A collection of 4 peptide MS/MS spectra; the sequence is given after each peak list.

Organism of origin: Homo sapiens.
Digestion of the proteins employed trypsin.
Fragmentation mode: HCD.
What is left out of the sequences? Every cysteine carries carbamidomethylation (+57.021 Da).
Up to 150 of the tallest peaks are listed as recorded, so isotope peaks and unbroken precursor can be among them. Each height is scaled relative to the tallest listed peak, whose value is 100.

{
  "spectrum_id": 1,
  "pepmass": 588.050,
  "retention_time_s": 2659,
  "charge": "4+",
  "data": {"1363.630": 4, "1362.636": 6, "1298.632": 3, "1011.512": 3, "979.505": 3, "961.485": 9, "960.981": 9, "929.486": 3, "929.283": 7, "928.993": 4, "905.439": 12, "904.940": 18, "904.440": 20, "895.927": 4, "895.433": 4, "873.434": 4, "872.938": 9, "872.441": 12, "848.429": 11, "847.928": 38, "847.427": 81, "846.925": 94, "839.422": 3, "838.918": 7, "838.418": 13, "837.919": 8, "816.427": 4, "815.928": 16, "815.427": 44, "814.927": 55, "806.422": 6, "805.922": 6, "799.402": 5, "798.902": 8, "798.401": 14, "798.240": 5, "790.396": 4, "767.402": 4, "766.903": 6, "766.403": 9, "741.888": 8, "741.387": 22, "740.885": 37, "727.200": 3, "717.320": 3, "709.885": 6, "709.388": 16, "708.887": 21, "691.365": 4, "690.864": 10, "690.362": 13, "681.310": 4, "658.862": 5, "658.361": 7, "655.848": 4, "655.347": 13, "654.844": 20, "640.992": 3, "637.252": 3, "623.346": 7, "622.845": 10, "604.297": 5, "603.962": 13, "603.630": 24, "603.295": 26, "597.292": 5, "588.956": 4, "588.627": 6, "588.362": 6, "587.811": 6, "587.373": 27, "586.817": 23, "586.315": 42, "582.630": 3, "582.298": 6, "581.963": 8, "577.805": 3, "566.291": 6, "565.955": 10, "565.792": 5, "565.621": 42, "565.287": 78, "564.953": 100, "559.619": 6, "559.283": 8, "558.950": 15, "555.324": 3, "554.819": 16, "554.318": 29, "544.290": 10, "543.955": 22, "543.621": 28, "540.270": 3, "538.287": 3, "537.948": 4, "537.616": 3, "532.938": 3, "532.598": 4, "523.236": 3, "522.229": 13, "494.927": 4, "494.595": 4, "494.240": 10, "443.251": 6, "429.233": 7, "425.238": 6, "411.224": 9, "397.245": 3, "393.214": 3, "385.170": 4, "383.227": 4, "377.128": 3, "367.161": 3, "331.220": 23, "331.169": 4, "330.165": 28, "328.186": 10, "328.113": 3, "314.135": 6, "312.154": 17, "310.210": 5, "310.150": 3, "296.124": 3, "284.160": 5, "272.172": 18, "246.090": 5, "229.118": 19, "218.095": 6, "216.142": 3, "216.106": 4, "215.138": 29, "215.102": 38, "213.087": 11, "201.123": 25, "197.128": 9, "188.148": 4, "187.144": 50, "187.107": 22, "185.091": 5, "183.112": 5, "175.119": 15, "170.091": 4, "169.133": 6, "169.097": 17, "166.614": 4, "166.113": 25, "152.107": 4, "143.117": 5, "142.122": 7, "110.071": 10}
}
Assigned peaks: 175.119 = y1 +R, 331.220 = y2 +R, 166.113 = y2^2+, 586.315 = y10^2+, 654.844 = y11^2+ +H, 690.362 = y12^2+ +A, 740.885 = y13^2+ +T, 798.401 = y14^2+ +D, 532.598 = y14^3+, 846.925 = y15^2+ +P, 564.953 = y15^3+, 904.440 = y16^2+ +D, 603.295 = y16^3+, 960.981 = y17^2+ +L, 640.992 = y17^3+, 1011.512 = y18^2+ +T, 215.102 = b2 +VD, 328.186 = b3 +L, 429.233 = b4 +T, 872.441 = y7-H2O, 554.318 = y10-CH4SO^2+, 577.805 = y10-NH3^2+, 622.845 = y11-CH4SO^2+, 658.361 = y12-CH4SO^2+, 708.887 = y13-CH4SO^2+, 766.403 = y14-CH4SO^2+, 814.927 = y15-CH4SO^2+, 837.919 = y15-H2O^2+, 838.418 = y15-NH3^2+, 895.433 = y16-H2O^2+, 979.505 = y18-CH4SO^2+, 411.224 = b4-H2O, 187.107 = a2, 169.097 = int(PA), 183.112 = int(LS-H2O), 185.091 = int(SP), 187.144 = int(LT-CO), 197.128 = int(LT-H2O), 201.123 = int(LS), 213.087 = int(DP), 215.138 = int(LT), 229.118 = int(DL), 296.124 = int(PDT-H2O), 310.150 = int(TAH), 312.154 = int(DLT-H2O), 314.135 = int(PDT), 328.113 = int(DPD), 330.165 = int(DLT), 385.170 = int(PDTA), 443.251 = int(DLTL), 522.229 = int(PDTAH), 110.071 = immonium H, 166.614 = y2^2+ isotope, 188.148 = int(LT-CO) isotope, 216.106 = b2 isotope, 216.142 = int(LT) isotope, 331.169 = int(DLT) isotope, 523.236 = int(PDTAH) isotope, 532.938 = y14^3+ isotope, 554.819 = y10-CH4SO^2+ isotope, 555.324 = y10-CH4SO^2+ 2nd isotope, 565.287 = y15^3+ isotope, 565.621 = y15^3+ 2nd isotope, 565.955 = y15^3+ 3rd isotope, 586.817 = y10^2+ isotope, 603.630 = y16^3+ isotope, 603.962 = y16^3+ 2nd isotope, 604.297 = y16^3+ 3rd isotope, 623.346 = y11-CH4SO^2+ isotope, 655.347 = y11^2+ isotope, 655.848 = y11^2+ 2nd isotope, 658.862 = y12-CH4SO^2+ isotope, 690.864 = y12^2+ isotope, 691.365 = y12^2+ 2nd isotope, 709.388 = y13-CH4SO^2+ isotope, 709.885 = y13-CH4SO^2+ 2nd isotope, 741.387 = y13^2+ isotope, 741.888 = y13^2+ 2nd isotope, 766.903 = y14-CH4SO^2+ isotope, 767.402 = y14-CH4SO^2+ 2nd isotope, 798.902 = y14^2+ isotope, 799.402 = y14^2+ 2nd isotope, 815.427 = y15-CH4SO^2+ isotope, 815.928 = y15-CH4SO^2+ 2nd isotope, 816.427 = y15-CH4SO^2+ 3rd isotope, 838.918 = y15-NH3^2+ isotope, 839.422 = y15-NH3^2+ 2nd isotope, 847.427 = y15^2+ isotope, 847.928 = y15^2+ 2nd isotope, 848.429 = y15^2+ 3rd isotope, 895.927 = y16-H2O^2+ isotope, 904.940 = y16^2+ isotope, 905.439 = y16^2+ 2nd isotope, 961.485 = y17^2+ isotope
Call: VDLTLDPDTAHPALM[Oxidation]LSPDRR (confidence 99%)

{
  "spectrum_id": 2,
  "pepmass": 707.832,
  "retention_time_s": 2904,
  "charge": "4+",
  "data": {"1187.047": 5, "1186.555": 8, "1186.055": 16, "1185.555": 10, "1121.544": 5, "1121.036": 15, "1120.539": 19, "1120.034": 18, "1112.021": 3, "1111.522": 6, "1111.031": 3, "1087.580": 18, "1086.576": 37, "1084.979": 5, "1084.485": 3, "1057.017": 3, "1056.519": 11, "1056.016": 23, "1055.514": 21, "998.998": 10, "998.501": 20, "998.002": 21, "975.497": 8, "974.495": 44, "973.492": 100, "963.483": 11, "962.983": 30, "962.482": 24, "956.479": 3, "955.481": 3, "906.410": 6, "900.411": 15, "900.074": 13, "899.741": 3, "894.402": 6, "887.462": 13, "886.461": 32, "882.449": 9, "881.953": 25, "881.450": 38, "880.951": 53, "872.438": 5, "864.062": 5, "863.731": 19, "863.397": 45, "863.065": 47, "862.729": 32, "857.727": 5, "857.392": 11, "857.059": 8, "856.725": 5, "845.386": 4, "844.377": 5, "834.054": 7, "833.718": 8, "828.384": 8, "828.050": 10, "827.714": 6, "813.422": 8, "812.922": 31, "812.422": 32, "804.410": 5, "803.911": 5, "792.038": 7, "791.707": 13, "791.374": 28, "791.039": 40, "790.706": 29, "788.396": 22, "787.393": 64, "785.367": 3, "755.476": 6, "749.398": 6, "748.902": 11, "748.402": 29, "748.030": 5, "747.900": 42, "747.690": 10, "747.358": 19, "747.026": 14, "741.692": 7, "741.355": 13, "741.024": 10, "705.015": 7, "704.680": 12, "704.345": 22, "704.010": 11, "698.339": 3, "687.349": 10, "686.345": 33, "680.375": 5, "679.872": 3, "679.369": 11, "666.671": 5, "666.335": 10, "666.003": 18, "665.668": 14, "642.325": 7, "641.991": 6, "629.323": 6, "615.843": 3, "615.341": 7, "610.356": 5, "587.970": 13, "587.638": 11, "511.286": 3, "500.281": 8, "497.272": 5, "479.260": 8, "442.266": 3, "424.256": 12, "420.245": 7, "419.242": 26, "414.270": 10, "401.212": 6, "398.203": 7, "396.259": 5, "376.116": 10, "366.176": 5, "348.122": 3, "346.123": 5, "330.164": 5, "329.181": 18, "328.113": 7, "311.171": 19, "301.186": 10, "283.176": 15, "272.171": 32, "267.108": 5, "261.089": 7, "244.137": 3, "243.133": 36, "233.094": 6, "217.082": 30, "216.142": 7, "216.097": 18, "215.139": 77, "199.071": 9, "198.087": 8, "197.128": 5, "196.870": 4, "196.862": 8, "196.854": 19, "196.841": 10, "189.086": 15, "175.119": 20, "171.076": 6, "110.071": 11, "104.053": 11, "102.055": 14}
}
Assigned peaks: 175.119 = y1 +R, 419.242 = y3 +LM, 615.341 = y10^2+, 679.369 = y11^2+ +Q, 747.900 = y12^2+ +H, 812.422 = y13^2+ +E, 880.951 = y14^2+ +H, 587.638 = y14^3+, 962.482 = y15^2+ +Y, 641.991 = y15^3+, 998.002 = y16^2+ +A, 665.668 = y16^3+, 1055.514 = y17^2+ +D, 704.010 = y17^3+, 1120.034 = y18^2+ +E, 747.026 = y18^3+, 1185.555 = y19^2+ +M, 790.706 = y19^3+, 833.718 = y20^3+ +E, 862.729 = y21^3+ +S, 243.133 = b2 +LE, 330.164 = b3 +S, 803.911 = y13-NH3^2+, 872.438 = y14-NH3^2+, 1111.031 = y18-H2O^2+, 1111.522 = y18-NH3^2+, 215.139 = a2, 189.086 = int(ES-CO), 199.071 = int(ES-H2O), 217.082 = int(ES), 233.094 = int(EM-CO), 261.089 = int(EM), 267.108 = int(HE), 328.113 = int(ESE-H2O), 346.123 = int(ESE), 348.122 = int(SEM), 376.116 = int(MED), 102.055 = immonium E, 104.053 = immonium M, 110.071 = immonium H, 216.142 = a2 isotope, 244.137 = b2 isotope, 420.245 = y3 isotope, 587.970 = y14^3+ isotope, 615.843 = y10^2+ isotope, 642.325 = y15^3+ isotope, 666.003 = y16^3+ isotope, 666.335 = y16^3+ 2nd isotope, 666.671 = y16^3+ 3rd isotope, 679.872 = y11^2+ isotope, 704.345 = y17^3+ isotope, 704.680 = y17^3+ 2nd isotope, 705.015 = y17^3+ 3rd isotope, 747.358 = y18^3+ isotope, 747.690 = y18^3+ 2nd isotope, 748.030 = y18^3+ 3rd isotope, 748.402 = y12^2+ isotope, 748.902 = y12^2+ 2nd isotope, 749.398 = y12^2+ 3rd isotope, 791.039 = y19^3+ isotope, 791.374 = y19^3+ 2nd isotope, 791.707 = y19^3+ 3rd isotope, 804.410 = y13-NH3^2+ isotope, 812.922 = y13^2+ isotope, 813.422 = y13^2+ 2nd isotope, 834.054 = y20^3+ isotope, 863.065 = y21^3+ isotope, 863.397 = y21^3+ 2nd isotope, 863.731 = y21^3+ 3rd isotope, 881.450 = y14^2+ isotope, 881.953 = y14^2+ 2nd isotope, 882.449 = y14^2+ 3rd isotope, 962.983 = y15^2+ isotope, 963.483 = y15^2+ 2nd isotope, 998.501 = y16^2+ isotope, 998.998 = y16^2+ 2nd isotope, 1056.016 = y17^2+ isotope, 1056.519 = y17^2+ 2nd isotope, 1057.017 = y17^2+ 3rd isotope, 1112.021 = y18-NH3^2+ isotope, 1120.539 = y18^2+ isotope, 1121.036 = y18^2+ 2nd isotope, 1121.544 = y18^2+ 3rd isotope, 1186.055 = y19^2+ isotope, 1186.555 = y19^2+ 2nd isotope, 1187.047 = y19^2+ 3rd isotope
Call: LESEMEDAYHEHQANLLRQDLMR (confidence 99%)

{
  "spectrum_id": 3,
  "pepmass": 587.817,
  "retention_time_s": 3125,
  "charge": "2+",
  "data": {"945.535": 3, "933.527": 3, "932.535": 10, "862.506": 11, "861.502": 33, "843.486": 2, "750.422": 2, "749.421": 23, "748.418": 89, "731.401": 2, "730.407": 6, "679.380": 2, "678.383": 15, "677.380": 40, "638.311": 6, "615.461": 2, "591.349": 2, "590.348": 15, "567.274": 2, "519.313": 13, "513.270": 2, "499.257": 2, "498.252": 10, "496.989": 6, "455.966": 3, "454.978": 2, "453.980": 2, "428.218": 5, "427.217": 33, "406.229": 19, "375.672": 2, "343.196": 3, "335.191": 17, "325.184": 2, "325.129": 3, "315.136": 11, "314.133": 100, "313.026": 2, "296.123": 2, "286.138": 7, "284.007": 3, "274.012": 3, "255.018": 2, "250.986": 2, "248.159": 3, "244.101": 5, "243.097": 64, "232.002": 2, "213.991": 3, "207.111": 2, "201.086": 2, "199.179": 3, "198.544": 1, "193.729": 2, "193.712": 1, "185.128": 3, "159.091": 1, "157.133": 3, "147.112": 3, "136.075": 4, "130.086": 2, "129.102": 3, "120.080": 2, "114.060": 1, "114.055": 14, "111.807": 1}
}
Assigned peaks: 147.112 = y1 +K, 248.159 = y2 +T, 335.191 = y3 +S, 406.229 = y4 +A, 519.313 = y5 +I, 590.348 = y6 +A, 677.380 = y7 +S, 748.418 = y8 +A, 861.502 = y9 +L, 932.535 = y10 +A, 114.055 = b1 +[Acetyl]-A, 243.097 = b2 +E, 314.133 = b3 +A, 427.217 = b4 +L, 498.252 = b5 +A, 129.102 = y1-H2O, 130.086 = y1-NH3, 730.407 = y8-H2O, 843.486 = y9-H2O, 296.123 = b3-H2O, 567.274 = b6-H2O, 638.311 = b7-H2O, 286.138 = a3, 157.133 = int(AL-CO), 185.128 = int(AL), 201.086 = int(EA), 343.196 = int(ALAS), 244.101 = b2 isotope, 315.136 = b3 isotope, 428.218 = b4 isotope, 499.257 = b5 isotope, 591.349 = y6 isotope, 678.383 = y7 isotope, 679.380 = y7 2nd isotope, 749.421 = y8 isotope, 750.422 = y8 2nd isotope, 862.506 = y9 isotope
Call: [Acetyl]-AEALASAIASTK (confidence 99%)

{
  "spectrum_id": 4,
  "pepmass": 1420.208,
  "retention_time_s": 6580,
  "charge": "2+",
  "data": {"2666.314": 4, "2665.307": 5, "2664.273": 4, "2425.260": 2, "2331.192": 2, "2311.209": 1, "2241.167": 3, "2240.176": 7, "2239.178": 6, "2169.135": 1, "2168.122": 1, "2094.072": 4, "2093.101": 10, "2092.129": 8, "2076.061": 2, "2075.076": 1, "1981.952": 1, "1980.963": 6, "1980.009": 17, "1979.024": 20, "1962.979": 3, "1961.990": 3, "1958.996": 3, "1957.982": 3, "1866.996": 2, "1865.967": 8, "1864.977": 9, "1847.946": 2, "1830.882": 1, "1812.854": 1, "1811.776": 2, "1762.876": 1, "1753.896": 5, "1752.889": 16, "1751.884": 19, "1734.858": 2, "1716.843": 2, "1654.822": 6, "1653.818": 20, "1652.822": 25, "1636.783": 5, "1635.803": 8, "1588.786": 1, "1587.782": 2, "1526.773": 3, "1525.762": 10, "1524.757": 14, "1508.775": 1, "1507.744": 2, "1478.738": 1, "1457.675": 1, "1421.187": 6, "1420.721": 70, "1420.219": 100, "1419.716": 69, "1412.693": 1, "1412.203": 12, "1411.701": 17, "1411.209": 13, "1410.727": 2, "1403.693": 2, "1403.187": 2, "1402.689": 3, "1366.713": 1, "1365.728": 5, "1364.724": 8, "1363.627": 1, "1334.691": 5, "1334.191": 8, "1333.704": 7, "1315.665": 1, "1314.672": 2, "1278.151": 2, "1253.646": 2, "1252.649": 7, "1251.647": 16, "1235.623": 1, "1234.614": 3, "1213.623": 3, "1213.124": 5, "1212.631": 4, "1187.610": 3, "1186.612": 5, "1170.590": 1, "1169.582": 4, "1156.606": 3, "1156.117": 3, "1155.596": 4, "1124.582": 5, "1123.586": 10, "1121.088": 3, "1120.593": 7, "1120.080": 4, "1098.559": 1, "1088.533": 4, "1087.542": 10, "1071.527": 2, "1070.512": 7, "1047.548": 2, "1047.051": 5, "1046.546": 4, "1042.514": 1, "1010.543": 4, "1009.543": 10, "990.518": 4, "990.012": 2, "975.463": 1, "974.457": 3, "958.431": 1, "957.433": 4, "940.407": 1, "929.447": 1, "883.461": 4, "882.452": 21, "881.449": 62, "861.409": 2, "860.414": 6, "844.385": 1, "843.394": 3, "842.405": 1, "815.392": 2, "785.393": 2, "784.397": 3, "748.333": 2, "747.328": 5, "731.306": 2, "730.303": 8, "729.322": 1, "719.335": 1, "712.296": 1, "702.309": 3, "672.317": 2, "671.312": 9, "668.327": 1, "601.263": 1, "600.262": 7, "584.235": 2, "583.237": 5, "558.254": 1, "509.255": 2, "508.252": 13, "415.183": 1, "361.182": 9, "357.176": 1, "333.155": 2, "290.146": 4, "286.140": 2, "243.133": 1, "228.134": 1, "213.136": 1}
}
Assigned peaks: 290.146 = y2 +DR, 361.182 = y3 +A, 508.252 = y4 +F, 671.312 = y5 +Y, 784.397 = y6 +L, 881.449 = y7 +P, 1009.543 = y8 +K, 1123.586 = y9 +N, 1251.647 = y10 +Q, 1364.724 = y11 +I, 1524.757 = y12 +C, 1652.822 = y13 +Q, 1751.884 = y14 +V, 1864.977 = y15 +L, 1979.024 = y16 +N, 990.012 = y16^2+, 2092.129 = y17 +L, 1046.546 = y17^2+, 2239.178 = y18 +F, 1120.080 = y18^2+, 1155.596 = y19^2+ +A, 1212.631 = y20^2+ +N, 1333.704 = y22^2+ +LE, 286.140 = b3 +GDL, 415.183 = b4 +E, 600.262 = b6 +NA, 747.328 = b7 +F, 860.414 = b8 +L, 974.457 = b9 +N, 1087.542 = b10 +L, 1186.612 = b11 +V, 1314.672 = b12 +Q, 1587.782 = b14 +CI, 1957.982 = b17 +QNK, 2168.122 = b19 +PL, 2331.192 = b20 +Y, 2664.273 = b23 +FAD, 1234.614 = y10-NH3, 1507.744 = y12-NH3, 1635.803 = y13-NH3, 1734.858 = y14-NH3, 1847.946 = y15-NH3, 1961.990 = y16-NH3, 2075.076 = y17-NH3, 583.237 = b6-NH3, 729.322 = b7-H2O, 730.303 = b7-NH3, 842.405 = b8-H2O, 843.394 = b8-NH3, 957.433 = b9-NH3, 1070.512 = b10-NH3, 1169.582 = b11-NH3, 1457.675 = b13-NH3, 1812.854 = b16-NH3, 719.335 = a7, 1410.727 = prec-H2O^2+, 1411.209 = prec-NH3^2+, 1419.716 = prec^2+, 228.134 = int(LN), 243.133 = int(LE), 333.155 = int(NAF), 357.176 = int(LEN), 509.255 = y4 isotope, 601.263 = b6 isotope, 672.317 = y5 isotope, 731.306 = b7-NH3 isotope, 748.333 = b7 isotope, 882.452 = y7 isotope, 883.461 = y7 2nd isotope, 958.431 = b9-NH3 isotope, 975.463 = b9 isotope, 990.518 = y16^2+ isotope, 1010.543 = y8 isotope, 1047.051 = y17^2+ isotope, 1047.548 = y17^2+ 2nd isotope, 1124.582 = y9 isotope, 1170.590 = b11-NH3 isotope, 1187.610 = b11 isotope, 1213.124 = y20^2+ isotope, 1213.623 = y20^2+ 2nd isotope, 1235.623 = y10-NH3 isotope, 1252.649 = y10 isotope, 1253.646 = y10 2nd isotope, 1315.665 = b12 isotope, 1365.728 = y11 isotope, 1411.701 = prec-NH3^2+ isotope, 1412.203 = prec-NH3^2+ 2nd isotope, 1412.693 = prec-NH3^2+ 3rd isotope, 1420.219 = prec^2+ isotope, 1420.721 = prec^2+ 2nd isotope, 1525.762 = y12 isotope, 1526.773 = y12 2nd isotope, 1588.786 = b14 isotope, 1653.818 = y13 isotope, 1654.822 = y13 2nd isotope, 1752.889 = y14 isotope, 1753.896 = y14 2nd isotope, 1865.967 = y15 isotope, 1958.996 = b17 isotope, 1962.979 = y16-NH3 isotope, 2169.135 = b19 isotope, 2240.176 = y18 isotope, 2241.167 = y18 2nd isotope
Call: GDLENAFLNLVQCIQNKPLYFADR with an M+1 precursor (confidence 90%)